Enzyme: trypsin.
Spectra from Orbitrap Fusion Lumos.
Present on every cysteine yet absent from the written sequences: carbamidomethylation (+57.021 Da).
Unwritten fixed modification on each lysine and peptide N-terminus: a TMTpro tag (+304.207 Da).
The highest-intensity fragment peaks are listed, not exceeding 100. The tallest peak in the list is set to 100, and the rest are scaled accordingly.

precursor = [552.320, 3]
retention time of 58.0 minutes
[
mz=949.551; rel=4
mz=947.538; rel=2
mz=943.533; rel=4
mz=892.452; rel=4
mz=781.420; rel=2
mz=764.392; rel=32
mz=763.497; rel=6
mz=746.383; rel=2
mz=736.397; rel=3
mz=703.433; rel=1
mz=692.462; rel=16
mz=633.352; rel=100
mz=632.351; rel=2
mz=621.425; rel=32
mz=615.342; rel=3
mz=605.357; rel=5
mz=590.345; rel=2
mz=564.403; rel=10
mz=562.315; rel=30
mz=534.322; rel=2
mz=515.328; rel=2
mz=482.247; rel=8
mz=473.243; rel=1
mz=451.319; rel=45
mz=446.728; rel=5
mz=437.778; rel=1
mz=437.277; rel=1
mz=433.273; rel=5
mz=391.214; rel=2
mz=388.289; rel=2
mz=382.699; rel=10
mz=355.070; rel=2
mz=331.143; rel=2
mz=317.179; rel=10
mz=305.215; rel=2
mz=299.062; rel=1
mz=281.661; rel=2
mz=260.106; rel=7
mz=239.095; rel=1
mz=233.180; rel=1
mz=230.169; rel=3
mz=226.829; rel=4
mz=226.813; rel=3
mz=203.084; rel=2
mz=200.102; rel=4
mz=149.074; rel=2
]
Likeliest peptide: GAEAMQAAGLK - 99%
Modified residues: only the fixed ones; Molecular formula: C59[13C]14H125N15[15N]4O21S; Monoisotopic mass: 1653.9369 Da; Cleavages seen: 9 of 10
Identified fragments: internal QA at 200.102; internal AM at 203.084; internal MQ at 260.106; whole tag at 305.215; internal AMQ at 331.143; b2 at 433.273; y1 at 451.319; a3 at 534.322; b3 at 562.315; y2 at 564.403; a4 at 605.357; b4-H2O at 615.342; y3 at 621.425; b4 at 633.352; y4 at 692.462; a5 at 736.397; b5-H2O at 746.383; y5 at 763.497; b5 at 764.392; b6 at 892.452